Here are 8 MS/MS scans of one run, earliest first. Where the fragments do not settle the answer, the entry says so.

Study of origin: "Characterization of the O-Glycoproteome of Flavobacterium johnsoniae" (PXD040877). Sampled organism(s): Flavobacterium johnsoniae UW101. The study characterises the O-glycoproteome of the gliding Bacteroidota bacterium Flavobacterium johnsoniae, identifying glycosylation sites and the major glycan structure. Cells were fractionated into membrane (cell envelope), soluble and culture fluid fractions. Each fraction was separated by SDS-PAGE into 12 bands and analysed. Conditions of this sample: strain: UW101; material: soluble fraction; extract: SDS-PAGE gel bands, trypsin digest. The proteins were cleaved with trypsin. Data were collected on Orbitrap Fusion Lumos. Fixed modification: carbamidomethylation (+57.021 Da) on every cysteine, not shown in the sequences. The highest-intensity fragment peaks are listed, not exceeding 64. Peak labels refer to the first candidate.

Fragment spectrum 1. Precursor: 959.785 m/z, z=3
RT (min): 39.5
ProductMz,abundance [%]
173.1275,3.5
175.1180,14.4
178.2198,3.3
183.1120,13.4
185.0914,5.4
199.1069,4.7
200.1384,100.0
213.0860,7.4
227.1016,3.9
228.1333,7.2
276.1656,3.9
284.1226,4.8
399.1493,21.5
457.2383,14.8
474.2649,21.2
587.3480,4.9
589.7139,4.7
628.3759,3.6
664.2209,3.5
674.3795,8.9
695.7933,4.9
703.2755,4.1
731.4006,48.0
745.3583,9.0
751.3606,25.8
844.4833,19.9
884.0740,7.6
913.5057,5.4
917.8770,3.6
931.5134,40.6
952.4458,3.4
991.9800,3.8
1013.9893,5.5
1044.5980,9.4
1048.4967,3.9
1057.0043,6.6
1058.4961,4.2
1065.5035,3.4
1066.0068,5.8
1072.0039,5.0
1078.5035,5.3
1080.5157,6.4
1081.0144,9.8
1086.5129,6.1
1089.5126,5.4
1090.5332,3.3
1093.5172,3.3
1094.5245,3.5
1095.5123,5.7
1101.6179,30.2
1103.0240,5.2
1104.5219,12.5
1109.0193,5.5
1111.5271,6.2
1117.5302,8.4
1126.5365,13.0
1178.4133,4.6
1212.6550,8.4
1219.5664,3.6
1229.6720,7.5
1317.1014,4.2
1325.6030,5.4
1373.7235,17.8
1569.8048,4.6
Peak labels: 175.12 (y1); 276.17 (y2); 474.26 (y4); 587.35 (y5); 674.38 (y6); 731.40 (y7); 844.48 (y8); 931.51 (y9); 1044.60 (y10); 1101.62 (y11); 1229.67 (y12); 1373.72 (y14); 1126.54 (y23^2); 1219.57 (y25^2); 1325.60 (y27^2); 884.07 (y27^3); 228.13 (b2); 457.24 (y4-NH3); 913.51 (y9-H2O); 1212.66 (y12-NH3); 1569.80 (y16-NH3); 1117.53 (y23-H2O^2); 1317.10 (y27-NH3^2); 200.14 (a2); 185.09 (PD-CO internal); 199.11 (PT internal); 213.09 (PD internal); 284.12 (PDA internal); 399.15 (PDAD internal)
Proposed sequence: NIPDADPESGLGSNVGSQGLSIGSLPTTR with a potassium ion in place of a proton (+37.956 Da) (unlocalised) (90%)
Source protein: SusC-like TonB-dependent receptor (Fjoh_0403, A5FMY7)
Location: 1045-1073
Precursor neutral mass: 2876.333 Da

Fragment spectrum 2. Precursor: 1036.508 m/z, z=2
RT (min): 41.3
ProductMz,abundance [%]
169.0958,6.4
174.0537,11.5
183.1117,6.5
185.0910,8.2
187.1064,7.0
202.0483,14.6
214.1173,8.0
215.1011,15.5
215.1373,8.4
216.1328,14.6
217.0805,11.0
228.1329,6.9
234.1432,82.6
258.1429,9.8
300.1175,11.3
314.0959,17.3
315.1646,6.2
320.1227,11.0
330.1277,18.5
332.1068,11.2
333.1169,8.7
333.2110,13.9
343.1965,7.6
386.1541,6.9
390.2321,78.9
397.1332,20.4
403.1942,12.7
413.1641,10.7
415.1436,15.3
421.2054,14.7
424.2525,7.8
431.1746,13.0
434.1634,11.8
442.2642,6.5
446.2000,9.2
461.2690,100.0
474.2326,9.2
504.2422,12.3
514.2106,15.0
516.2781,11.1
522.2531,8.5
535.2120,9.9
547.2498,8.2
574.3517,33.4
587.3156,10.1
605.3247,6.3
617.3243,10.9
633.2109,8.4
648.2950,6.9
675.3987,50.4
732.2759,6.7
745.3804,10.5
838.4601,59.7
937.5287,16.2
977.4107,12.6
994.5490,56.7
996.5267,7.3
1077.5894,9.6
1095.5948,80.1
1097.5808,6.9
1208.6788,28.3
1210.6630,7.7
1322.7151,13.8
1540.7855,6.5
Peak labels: 234.14 (y2); 333.21 (y3); 390.23 (y4); 461.27 (y5); 574.35 (y6); 675.40 (y7); 838.46 (y8); 937.53 (y9); 994.55 (y10); 1095.59 (y11); 1208.68 (y12); 1322.72 (y13); 1540.79 (y14); 215.10 (b2); 330.13 (b3); 431.17 (b4); 977.41 (b8); 216.13 (y2-H2O); 1077.59 (y11-H2O); 413.16 (b4-H2O); 514.21 (b5-H2O); 732.28 (b6-H2O); 187.11 (a2); 215.14 (LT internal); 217.08 (DT internal); 228.13 (NL internal); 258.14 (TGV internal); 314.10 (DDT-H2O internal); 315.16 (AGVS internal); 320.12 (TW[Dioxidation] internal); 332.11 (DDT internal); 333.12 (W[Dioxidation]N internal); 343.20 (TIAG internal); 421.21 (TGVY internal); 434.16 (TW[Dioxidation]N internal); 446.20 (W[Dioxidation]NL internal); 535.21 (TTW[Dioxidation]N internal); 547.25 (TW[Dioxidation]NL internal)
Proposed sequence: VDDTTW[Dioxidation]NLTGVYTIAGVSK (90%)
Source protein: Lipid/polyisoprenoid-binding YceI-like domain-containing protein (Fjoh_1781, A5FJ05)
Location: 114-132
Precursor neutral mass: 2071.001 Da

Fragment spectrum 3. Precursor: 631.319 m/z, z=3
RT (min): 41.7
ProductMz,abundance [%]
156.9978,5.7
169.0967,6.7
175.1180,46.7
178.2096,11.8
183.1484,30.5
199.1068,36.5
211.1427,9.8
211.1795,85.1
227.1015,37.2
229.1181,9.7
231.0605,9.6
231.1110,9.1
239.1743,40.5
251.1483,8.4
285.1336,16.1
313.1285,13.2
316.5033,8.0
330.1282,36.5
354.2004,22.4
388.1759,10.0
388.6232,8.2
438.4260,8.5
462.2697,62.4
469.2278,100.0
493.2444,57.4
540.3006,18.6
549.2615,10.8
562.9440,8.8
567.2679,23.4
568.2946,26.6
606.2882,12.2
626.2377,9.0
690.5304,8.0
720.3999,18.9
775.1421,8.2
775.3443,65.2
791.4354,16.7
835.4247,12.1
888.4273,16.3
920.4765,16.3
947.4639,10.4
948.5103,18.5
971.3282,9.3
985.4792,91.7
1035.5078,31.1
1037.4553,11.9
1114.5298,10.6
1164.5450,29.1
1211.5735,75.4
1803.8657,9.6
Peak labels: 175.12 (y1); 775.34 (y7); 388.18 (y7^2); 888.43 (y8); 985.48 (y9); 493.24 (y9^2); 1114.53 (y10); 1211.57 (y11); 606.29 (y11^2); 239.17 (b2); 354.20 (b3); 469.23 (b4); 568.29 (b5); 211.18 (a2); 540.30 (a5); 183.15 (IP-CO internal); 199.11 (PE-CO internal); 211.14 (IP internal); 227.10 (PE internal); 231.06 (DD internal); 330.13 (VDD internal)
Proposed sequence: [Delta:H(2)C(2)]-LVDDVIPEPLGGAHYDR (90%)
Source protein: Acetyl-coenzyme A carboxylase carboxyl transferase subunit alpha (accA, A5FNY7)
Location: 259-275
Precursor neutral mass: 1890.935 Da

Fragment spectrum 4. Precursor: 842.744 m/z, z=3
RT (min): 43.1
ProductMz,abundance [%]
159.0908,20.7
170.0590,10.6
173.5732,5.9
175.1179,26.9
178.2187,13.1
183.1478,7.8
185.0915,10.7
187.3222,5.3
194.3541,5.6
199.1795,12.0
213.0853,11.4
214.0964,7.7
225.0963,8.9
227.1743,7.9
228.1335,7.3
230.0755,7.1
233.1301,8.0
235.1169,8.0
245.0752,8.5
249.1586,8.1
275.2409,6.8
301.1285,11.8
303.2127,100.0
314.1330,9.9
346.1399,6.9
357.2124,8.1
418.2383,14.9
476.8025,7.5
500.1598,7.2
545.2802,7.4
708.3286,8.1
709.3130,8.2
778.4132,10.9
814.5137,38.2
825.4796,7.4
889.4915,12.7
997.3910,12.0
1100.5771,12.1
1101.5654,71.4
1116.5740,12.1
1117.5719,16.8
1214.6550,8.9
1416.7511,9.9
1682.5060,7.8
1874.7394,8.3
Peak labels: 175.12 (y1); 303.21 (y2); 418.24 (y3); 889.49 (y7); 1101.57 (y9); 1214.66 (y10); 1416.75 (y12); 301.13 (b2); 997.39 (b8); 185.09 (PD-CO internal); 213.09 (PD internal); 314.13 (PDT internal); 357.21 (IN[Deamidated]K internal); 159.09 (imm. W)
Proposed sequence: WNM[Oxidation]IDSSFITTLPDTWAIN[Deamidated]KR (90%)
Source protein: Orn/DAP/Arg decarboxylase 2 (Fjoh_2811, A5FG36)
Location: 333-353
Precursor neutral mass: 2525.210 Da

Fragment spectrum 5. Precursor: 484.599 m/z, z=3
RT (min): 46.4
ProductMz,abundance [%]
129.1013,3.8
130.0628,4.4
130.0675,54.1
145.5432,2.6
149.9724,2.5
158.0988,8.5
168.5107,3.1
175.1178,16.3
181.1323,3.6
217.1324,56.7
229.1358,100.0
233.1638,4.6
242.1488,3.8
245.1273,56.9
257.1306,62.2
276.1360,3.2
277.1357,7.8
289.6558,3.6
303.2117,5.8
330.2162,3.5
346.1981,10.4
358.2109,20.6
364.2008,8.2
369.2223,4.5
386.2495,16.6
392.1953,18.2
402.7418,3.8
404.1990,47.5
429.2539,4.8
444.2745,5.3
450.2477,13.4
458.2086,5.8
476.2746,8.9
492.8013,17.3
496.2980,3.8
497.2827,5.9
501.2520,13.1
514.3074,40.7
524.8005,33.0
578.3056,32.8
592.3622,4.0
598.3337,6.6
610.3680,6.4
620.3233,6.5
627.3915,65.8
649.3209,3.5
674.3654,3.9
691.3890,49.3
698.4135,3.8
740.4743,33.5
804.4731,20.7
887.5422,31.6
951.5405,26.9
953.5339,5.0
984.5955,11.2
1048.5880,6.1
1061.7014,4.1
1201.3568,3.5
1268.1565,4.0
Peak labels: 175.12 (y1); 303.21 (y2); 450.25 (y3); 578.31 (y4); 289.66 (y4^2); 691.39 (y5); 346.20 (y5^2); 804.47 (y6); 402.74 (y6^2); 951.54 (y7); 476.27 (y7^2); 1048.59 (y8); 524.80 (y8^2); 598.33 (y9^2); 257.13 (b2); 404.20 (b3); 501.25 (b4); 386.25 (y3-CH4SO); 514.31 (y4-CH4SO); 627.39 (y5-CH4SO); 674.37 (y5-NH3); 740.47 (y6-CH4SO); 887.54 (y7-CH4SO); 444.27 (y7-CH4SO^2); 984.60 (y8-CH4SO); 492.80 (y8-CH4SO^2); 229.14 (a2); 217.13 (FP-CO internal); 242.15 (IQ internal); 245.13 (FP internal); 276.14 (M[Oxidation]K internal); 358.21 (PFI internal); 392.20 (FPF internal)
Proposed sequence: [Delta:H(2)C(2)]-VMFPFIIQM[Oxidation]KR (90%)
Source protein: Hemerythrin HHE cation binding domain protein (Fjoh_4057, A5FCK3)
Location: 139-149
Precursor neutral mass: 1450.775 Da

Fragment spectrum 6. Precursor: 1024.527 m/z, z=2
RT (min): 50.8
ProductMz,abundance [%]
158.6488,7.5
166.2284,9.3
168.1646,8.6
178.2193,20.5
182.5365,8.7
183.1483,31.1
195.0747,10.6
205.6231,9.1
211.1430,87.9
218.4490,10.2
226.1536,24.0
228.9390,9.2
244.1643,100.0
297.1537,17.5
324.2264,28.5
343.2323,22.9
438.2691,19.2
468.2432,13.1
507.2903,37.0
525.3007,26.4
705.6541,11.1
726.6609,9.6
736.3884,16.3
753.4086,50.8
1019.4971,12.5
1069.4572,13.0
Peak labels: 244.16 (y2); 343.23 (y3); 211.14 (b2); 324.23 (b3); 438.27 (b4); 525.30 (b5); 753.41 (b7); 226.15 (y2-H2O); 1019.50 (y9-CH4SO); 507.29 (b5-H2O); 736.39 (b7-NH3); 183.15 (a2)
Proposed sequence: [Delta:H(2)C(2)]-IALNSIDVLYDSM[Oxidation]EVVPK (40%)
Precursor neutral mass: 2047.039 Da

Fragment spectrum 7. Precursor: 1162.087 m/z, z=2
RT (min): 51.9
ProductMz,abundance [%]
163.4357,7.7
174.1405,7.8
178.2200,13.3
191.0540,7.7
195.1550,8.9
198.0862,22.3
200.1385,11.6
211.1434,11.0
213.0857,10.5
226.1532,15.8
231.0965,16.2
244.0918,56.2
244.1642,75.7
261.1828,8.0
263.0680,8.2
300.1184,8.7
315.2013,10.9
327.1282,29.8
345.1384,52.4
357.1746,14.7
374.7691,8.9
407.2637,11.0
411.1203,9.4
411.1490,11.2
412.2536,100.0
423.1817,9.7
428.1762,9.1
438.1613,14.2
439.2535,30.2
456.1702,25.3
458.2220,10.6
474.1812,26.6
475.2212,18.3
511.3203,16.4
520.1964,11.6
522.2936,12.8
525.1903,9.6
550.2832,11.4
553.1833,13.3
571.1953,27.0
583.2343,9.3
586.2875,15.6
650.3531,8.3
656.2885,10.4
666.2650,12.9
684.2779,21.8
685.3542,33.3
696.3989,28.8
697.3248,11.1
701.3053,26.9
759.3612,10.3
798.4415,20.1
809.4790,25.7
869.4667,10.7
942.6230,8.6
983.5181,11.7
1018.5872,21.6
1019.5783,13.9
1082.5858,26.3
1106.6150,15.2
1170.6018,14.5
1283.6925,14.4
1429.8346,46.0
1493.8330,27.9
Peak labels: 244.16 (y2); 315.20 (y3); 412.25 (y4); 511.32 (y5); 696.40 (y7); 809.48 (y8); 1170.60 (y11); 1283.69 (y12); 1493.83 (y14); 244.09 (b2); 345.14 (b3); 474.18 (b4); 701.31 (b6); 226.15 (y2-H2O); 1106.62 (y11-CH4SO); 1429.83 (y14-CH4SO); 327.13 (b3-H2O); 456.17 (b4-H2O); 571.20 (b5-NH3); 684.28 (b6-NH3); 211.14 (PL internal); 213.09 (TE-H2O internal); 231.10 (TE internal); 263.07 (DM[Oxidation] internal); 357.17 (ENI internal); 439.25 (PLLD internal); 458.22 (TENI internal); 475.22 (LDM[Oxidation]V internal); 586.29 (PLLDM[Oxidation] internal); 685.35 (PLLDM[Oxidation]V internal)
Proposed sequence: N[Deamidated]QTENIEPLLDM[Oxidation]VIANVPAPK (80%); alternatively NQ[Deamidated]TENIEPLLDM[Oxidation]VIANVPAPK (15%)
Too few site-determining ions to place the modification firmly.
Source protein: Large ribosomal subunit assembly factor BipA (bipA, A5FA32)
Location: 177-197
Precursor neutral mass: 2322.159 Da

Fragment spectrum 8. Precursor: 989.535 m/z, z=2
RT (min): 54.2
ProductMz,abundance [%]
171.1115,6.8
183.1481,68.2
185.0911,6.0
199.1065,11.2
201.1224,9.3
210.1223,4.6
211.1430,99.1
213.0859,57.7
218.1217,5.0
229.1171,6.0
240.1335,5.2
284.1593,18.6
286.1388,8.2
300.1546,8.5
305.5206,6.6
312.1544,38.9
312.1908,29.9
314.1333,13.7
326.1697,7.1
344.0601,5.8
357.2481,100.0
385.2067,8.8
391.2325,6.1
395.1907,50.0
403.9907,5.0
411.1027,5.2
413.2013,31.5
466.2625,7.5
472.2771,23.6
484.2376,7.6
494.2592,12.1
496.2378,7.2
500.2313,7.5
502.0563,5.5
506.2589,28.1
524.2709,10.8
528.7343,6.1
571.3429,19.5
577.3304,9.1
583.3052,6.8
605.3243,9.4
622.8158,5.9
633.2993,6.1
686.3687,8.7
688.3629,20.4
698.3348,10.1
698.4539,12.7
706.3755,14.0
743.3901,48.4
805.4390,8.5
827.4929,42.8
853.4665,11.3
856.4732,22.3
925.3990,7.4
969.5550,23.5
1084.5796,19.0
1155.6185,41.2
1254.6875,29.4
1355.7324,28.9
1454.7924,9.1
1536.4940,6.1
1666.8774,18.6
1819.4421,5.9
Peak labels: 357.25 (y3); 472.28 (y4); 571.34 (y5); 686.37 (y6); 743.39 (y7); 856.47 (y8); 969.56 (y9); 1084.58 (y10); 1155.62 (y11); 1254.69 (y12); 1355.73 (y13); 1454.79 (y14); 1666.88 (y16); 211.14 (b2); 312.19 (b3); 524.27 (b5); 391.23 (b4-H2O); 506.26 (b5-H2O); 605.32 (b6-H2O); 706.38 (b7-H2O); 805.44 (b8-H2O); 183.15 (a2); 171.11 (VA internal); 185.09 (PD-CO internal); 199.11 (TP internal); 201.12 (VT internal); 213.09 (PD internal); 229.12 (DL internal); 286.14 (VAD internal); 300.15 (ADL internal); 312.15 (PDV internal); 314.13 (TPD internal); 326.17 (DPI internal); 385.21 (IGDV internal); 413.20 (TPDV internal); 583.31 (PDVTVA internal)
Proposed sequence: [Delta:H(2)C(2)]-LATPDVTVADLIGDVDPIK (70%)
Precursor neutral mass: 1977.055 Da